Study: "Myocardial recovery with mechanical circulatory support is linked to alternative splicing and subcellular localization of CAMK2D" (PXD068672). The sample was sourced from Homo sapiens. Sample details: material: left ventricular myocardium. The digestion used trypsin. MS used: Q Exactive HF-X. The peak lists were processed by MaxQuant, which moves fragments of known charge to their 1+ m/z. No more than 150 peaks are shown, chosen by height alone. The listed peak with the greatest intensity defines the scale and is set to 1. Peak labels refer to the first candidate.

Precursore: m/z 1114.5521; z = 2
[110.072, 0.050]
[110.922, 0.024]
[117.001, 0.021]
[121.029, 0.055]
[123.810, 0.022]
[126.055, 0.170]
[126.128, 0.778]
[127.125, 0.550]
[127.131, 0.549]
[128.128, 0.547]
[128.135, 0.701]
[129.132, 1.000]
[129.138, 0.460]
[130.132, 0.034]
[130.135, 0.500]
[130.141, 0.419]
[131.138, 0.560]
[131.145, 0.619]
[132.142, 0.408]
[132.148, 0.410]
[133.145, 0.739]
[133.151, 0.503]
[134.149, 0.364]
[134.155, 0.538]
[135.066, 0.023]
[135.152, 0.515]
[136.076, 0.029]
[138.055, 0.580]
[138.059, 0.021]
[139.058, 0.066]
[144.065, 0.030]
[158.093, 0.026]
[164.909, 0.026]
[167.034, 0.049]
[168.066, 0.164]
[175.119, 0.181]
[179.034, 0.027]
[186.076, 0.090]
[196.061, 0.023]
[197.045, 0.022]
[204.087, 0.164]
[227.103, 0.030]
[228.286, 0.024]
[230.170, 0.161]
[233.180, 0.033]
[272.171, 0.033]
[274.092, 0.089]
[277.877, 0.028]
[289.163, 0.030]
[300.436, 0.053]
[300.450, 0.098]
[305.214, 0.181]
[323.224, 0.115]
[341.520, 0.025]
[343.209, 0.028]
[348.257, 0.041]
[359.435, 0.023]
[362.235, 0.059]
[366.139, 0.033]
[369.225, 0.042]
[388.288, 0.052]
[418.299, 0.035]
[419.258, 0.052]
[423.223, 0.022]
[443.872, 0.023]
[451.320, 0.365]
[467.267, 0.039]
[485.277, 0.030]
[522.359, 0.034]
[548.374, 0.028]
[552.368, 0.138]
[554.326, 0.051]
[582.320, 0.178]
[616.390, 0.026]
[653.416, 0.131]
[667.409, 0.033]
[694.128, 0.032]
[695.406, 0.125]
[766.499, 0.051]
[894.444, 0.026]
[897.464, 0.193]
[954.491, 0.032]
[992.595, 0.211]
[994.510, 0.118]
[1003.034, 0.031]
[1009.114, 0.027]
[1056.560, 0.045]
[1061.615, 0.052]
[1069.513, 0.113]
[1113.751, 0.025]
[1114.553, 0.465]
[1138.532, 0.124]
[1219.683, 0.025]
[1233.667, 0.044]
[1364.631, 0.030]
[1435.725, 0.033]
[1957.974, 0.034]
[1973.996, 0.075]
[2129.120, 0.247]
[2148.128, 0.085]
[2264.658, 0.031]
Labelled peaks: {"126.128": "tag reporter", "127.125": "tag reporter", "127.131": "tag reporter", "128.128": "tag reporter", "128.135": "tag reporter", "129.132": "tag reporter", "129.138": "tag reporter", "130.132": "tag reporter", "130.135": "tag reporter", "130.141": "tag reporter", "131.138": "tag reporter", "131.145": "tag reporter", "132.142": "tag reporter", "132.148": "tag reporter", "133.145": "tag reporter", "133.151": "tag reporter", "134.149": "tag reporter", "134.155": "tag reporter", "135.152": "tag reporter", "136.076": "Y immonium", "305.214": "tag ion", "362.235": "b1", "419.258": "b2", "451.320": "y1", "552.368": "y2", "554.326": "a3", "582.320": "b3", "653.416": "y3", "667.409": "a4", "695.406": "b4", "766.499": "y4", "897.464": "b6", "954.491": "b7", "992.595": "y6", "1061.615": "y7-H3PO4", "1069.513": "b8", "1114.553": "p++", "1138.532": "b9-H3PO4", "1233.667": "y9-H3PO4", "1364.631": "b11-H3PO4", "1435.725": "y11-H3PO4"}
Peptide: (tmtpro)-GGYLSDGDS(ph)PELTTK(tmtpro)
Probability correct: 0.99
PTMs: a TMTpro tag on the N-terminus, phosphorylation on S9 and a TMTpro tag on K15
Chemical formula: C81[13C]14H153N18[15N]4O36P
Monoisotopic mass: 2227.0907 Da
Backbone bonds with an ion: 12 of 14
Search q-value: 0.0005
Source protein: Rho GTPase-activating protein SYDE2 (SYDE2, Q5VT97)
Organism: Homo sapiens
Neutral mass: 2227.090 Da